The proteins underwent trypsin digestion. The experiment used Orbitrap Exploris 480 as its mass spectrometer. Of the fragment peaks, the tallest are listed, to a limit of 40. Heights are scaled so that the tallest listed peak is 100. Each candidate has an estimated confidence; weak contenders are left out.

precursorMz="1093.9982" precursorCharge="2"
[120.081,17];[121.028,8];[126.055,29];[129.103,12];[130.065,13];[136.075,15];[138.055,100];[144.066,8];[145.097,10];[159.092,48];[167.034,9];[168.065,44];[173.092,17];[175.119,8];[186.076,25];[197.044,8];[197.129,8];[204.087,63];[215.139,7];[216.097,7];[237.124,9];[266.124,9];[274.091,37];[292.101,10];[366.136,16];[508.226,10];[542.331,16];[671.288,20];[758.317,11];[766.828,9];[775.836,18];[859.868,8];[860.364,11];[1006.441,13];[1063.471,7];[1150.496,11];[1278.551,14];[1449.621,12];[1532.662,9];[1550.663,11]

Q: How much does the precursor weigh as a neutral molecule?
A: That works out to 2185.982 Da: (m/z − 1.00728) × 2.

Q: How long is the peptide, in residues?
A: Residue count: 21.

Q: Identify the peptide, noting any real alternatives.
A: {"HQNGAYSTFGSGAGNTWLTAF": "confident, 99%"}

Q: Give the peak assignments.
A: 237.12 y2; 266.12 b2; 508.23 b5; 671.29 b6; 758.32 b7; 1006.44 b9; 1063.47 b10; 1150.50 b11; 1278.55 b13; 1449.62 b15; 1550.66 b16; 775.84 b16++; 1532.66 b16-H2O; 766.83 b16-H2O++; 859.87 b17-H2O++; 860.36 b17-NH3++; 216.10 internal-SGA; 120.08 imm. F; 136.08 imm. Y; 159.09 imm. W